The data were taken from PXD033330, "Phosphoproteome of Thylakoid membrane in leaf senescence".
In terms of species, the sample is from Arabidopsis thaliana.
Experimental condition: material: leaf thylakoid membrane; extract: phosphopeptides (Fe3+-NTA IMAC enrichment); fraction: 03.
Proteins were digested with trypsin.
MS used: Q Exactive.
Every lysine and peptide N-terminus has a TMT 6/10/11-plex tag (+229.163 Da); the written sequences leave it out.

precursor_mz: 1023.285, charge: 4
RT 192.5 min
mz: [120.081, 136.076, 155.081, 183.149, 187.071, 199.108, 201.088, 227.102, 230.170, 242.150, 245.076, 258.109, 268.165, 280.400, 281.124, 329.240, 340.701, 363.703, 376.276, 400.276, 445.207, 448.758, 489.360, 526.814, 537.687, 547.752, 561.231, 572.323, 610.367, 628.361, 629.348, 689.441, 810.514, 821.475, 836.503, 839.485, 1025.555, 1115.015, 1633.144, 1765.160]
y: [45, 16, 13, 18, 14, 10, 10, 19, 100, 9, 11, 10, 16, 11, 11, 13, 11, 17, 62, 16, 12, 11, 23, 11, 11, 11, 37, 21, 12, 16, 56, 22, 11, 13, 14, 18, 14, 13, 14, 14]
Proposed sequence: VAGDGPLGEAEDLLYPGGSFDPLGLATDPEAFAELK - 90%
Formula: C180[13C]8H287N39[15N]2O60 | Calculated monoisotopic mass: 4089.0876 Da | Bond coverage: 10 of 35
Identified fragments:
120.081 → F immonium
136.076 → Y immonium
155.081 → internal GP
187.071 → internal GE
199.108 → internal PE-CO
201.088 → internal EA
227.102 → internal PE
230.170 → cleaved tag
242.150 → internal GLA
245.076 → internal ED
258.109 → internal GEA
268.165 → internal GPL
329.240 → b(1)
376.276 → y(1)
400.276 → b(2)
445.207 → internal PEAF
489.360 → y(2)
561.231 → internal PGGSFD
572.323 → b(4)
629.348 → b(5)
689.441 → y(4)
821.475 → b(7)-H2O
836.503 → y(5)
839.485 → b(7)
1025.555 → b(9)